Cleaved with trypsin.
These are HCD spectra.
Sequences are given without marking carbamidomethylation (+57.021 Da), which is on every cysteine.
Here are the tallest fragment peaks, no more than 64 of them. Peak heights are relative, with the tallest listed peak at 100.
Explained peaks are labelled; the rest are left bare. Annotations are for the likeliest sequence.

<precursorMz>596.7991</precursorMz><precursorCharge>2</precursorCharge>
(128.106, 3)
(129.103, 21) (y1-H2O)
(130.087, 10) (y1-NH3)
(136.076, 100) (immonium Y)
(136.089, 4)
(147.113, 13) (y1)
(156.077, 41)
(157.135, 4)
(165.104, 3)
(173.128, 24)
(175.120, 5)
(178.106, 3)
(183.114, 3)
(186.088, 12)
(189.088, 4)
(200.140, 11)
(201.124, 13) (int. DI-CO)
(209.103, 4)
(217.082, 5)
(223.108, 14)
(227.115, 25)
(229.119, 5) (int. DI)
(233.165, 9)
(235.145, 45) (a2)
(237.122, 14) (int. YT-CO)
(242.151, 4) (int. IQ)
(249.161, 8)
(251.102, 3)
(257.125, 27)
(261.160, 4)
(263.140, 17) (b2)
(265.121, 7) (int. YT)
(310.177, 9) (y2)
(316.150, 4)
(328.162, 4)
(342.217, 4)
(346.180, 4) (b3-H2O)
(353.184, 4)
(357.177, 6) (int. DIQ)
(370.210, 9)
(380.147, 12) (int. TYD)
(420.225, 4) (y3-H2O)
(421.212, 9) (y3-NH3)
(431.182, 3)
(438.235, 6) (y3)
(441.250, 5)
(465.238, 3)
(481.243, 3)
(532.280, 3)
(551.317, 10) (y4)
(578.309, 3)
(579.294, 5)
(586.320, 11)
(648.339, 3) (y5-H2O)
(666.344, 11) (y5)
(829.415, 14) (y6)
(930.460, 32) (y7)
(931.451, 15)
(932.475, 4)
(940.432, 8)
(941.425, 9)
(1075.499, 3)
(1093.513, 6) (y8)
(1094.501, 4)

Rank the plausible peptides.
#1 VYTYDIQYK (firm, 99%)

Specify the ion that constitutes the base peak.
The annotation at m/z 136.076 is immonium Y, which stands for the immonium ion of tyrosine.

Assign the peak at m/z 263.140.
m/z 263.140 represents b2, namely the first 2 residues (VY), charge 1+.